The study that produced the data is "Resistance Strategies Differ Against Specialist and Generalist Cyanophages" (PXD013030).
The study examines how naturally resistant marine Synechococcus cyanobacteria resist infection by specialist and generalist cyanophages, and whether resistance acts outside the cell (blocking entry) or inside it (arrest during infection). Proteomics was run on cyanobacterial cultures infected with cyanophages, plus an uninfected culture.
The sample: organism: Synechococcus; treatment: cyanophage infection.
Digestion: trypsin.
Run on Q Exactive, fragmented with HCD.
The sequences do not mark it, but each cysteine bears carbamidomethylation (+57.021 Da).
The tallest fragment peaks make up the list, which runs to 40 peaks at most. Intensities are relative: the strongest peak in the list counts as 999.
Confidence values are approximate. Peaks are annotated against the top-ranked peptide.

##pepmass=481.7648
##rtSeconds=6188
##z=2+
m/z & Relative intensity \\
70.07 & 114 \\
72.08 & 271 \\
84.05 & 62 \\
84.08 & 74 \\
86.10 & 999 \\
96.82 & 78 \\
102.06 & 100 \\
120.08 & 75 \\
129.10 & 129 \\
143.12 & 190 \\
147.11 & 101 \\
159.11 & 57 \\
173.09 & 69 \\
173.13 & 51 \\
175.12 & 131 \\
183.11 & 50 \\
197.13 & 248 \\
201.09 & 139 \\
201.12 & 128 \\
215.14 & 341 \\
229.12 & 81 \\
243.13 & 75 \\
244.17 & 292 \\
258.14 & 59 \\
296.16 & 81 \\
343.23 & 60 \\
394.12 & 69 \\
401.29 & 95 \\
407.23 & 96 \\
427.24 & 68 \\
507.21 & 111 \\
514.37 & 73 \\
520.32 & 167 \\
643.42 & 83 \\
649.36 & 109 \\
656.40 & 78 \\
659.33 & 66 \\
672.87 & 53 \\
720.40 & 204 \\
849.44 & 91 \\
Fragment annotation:
84.05: imm. E-H2O
84.08: imm. K-NH3
86.10: imm. L/I
102.06: a1
129.10: y1-H2O
147.11: y1
173.09: int AE-CO
201.09: int AE
215.14: a2
243.13: b2
296.16: b3-H2O
343.23: y3-CH4SO
407.23: y3
520.32: y4
649.36: y5
656.40: y6-CH4SO
720.40: y6
Peptide matches:
1. EIAEIM(+15.99)LK	firm
Calculated mass: 961.5154 Da | Precursor mass error: -0.4 ppm | Matched intensity: 53% | Bonds covered: 5 of 7 | Residues whose order the peaks leave open: E1-I2, M6-L7